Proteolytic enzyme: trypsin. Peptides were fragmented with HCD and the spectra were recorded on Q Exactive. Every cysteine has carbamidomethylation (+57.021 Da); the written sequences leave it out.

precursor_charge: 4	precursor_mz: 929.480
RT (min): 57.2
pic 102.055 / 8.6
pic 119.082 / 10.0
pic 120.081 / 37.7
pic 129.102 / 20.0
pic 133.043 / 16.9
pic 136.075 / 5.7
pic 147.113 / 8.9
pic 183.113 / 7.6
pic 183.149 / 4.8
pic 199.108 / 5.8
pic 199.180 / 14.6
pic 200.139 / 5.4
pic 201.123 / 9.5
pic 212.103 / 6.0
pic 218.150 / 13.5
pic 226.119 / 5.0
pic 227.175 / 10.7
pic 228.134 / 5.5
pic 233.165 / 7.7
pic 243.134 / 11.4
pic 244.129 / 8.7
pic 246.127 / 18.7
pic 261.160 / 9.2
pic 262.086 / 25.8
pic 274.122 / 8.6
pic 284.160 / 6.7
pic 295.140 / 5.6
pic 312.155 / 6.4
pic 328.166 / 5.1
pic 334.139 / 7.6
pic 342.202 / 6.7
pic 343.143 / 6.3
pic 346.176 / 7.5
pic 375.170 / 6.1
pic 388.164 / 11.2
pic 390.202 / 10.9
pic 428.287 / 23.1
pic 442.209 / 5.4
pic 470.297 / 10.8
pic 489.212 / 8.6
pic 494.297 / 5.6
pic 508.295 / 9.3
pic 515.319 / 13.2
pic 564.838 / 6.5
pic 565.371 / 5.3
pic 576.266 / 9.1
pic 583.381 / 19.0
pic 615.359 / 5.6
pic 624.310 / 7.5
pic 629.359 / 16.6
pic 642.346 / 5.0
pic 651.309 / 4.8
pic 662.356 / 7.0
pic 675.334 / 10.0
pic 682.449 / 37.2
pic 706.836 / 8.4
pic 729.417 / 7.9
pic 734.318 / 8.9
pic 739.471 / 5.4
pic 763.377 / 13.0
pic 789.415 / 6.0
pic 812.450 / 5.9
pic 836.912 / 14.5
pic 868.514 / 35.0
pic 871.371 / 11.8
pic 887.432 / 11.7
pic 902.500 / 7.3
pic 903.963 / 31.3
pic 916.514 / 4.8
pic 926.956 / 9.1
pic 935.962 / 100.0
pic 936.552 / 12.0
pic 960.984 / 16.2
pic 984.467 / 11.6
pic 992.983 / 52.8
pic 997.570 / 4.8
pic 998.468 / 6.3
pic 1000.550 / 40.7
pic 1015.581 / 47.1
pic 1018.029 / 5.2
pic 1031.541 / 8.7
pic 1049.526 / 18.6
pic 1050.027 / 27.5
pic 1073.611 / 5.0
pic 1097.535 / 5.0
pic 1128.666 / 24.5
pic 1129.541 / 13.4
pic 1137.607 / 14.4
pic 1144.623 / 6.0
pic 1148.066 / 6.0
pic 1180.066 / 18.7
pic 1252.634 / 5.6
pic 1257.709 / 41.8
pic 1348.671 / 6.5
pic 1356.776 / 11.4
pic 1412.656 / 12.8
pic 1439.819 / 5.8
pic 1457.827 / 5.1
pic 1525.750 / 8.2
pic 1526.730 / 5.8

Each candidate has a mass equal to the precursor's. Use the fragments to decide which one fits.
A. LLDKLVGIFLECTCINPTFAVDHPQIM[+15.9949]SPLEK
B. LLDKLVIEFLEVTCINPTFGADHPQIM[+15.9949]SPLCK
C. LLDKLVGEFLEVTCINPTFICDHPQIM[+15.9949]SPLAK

C = LLDKLVGEFLEVTCINPTFICDHPQIM[+15.9949]SPLAK.

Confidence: confident, 99%
Fragment ions:
- 102.055: E immonium
- 120.081: F immonium
- 129.102: y1-H2O
- 133.043: C(cam) immonium
- 147.113: y1
- 199.108: internal PT
- 199.180: a2
- 200.139: y2-H2O
- 201.123: y2-NH3
- 212.103: internal NP
- 218.150: y2
- 226.119: internal PQ
- 227.175: b2
- 228.134: internal IN
- 233.165: internal FL-CO
- 243.134: internal LE
- 244.129: internal DK
- 246.127: internal CI-CO
- 261.160: internal FL
- 262.086: internal TC
- 274.122: internal CI
- 328.166: internal PTF-H2O
- 334.139: internal GEF
- 342.202: b3
- 346.176: internal PTF
- 375.170: internal TCI
- 388.164: internal CIN
- 390.202: internal EFL
- 428.287: y4
- 470.297: b4
- 489.212: internal TCIN
- 508.295: b9^2+
- 515.319: y5
- 564.838: b10^2+
- 565.371: b5-H2O
- 583.381: b5
- 624.310: y16^3+
- 629.359: b11^2+
- 662.356: y6
- 682.449: b6
- 706.836: y12^2+
- 729.417: b13^2+
- 734.318: internal PTFICD
- 739.471: b7
- 763.377: y13^2+
- 836.912: y14^2+
- 868.514: b8
- 887.432: y15^2+
- 903.963: y16-CH4SO^2+
- 926.956: y16-H2O^2+
- 935.962: y16^2+
- 936.552: y9-CH4SO
- 960.984: y17-CH4SO^2+
- 984.467: y17-NH3^2+
- 992.983: y17^2+
- 997.570: b9-H2O
- 1000.550: y9
- 1015.581: b9
- 1049.526: y18^2+
- 1050.027: y18^2+ iso1
- 1073.611: y10-CH4SO
- 1097.535: y19-CH4SO^2+
- 1128.666: b10
- 1129.541: y19^2+
- 1137.607: y10
- 1148.066: y20-CH4SO^2+
- 1180.066: y20^2+
- 1252.634: y11
- 1257.709: b11
- 1348.671: y12-CH4SO
- 1356.776: b12
- 1412.656: y12
- 1439.819: b13-H2O
- 1457.827: b13
- 1525.750: y13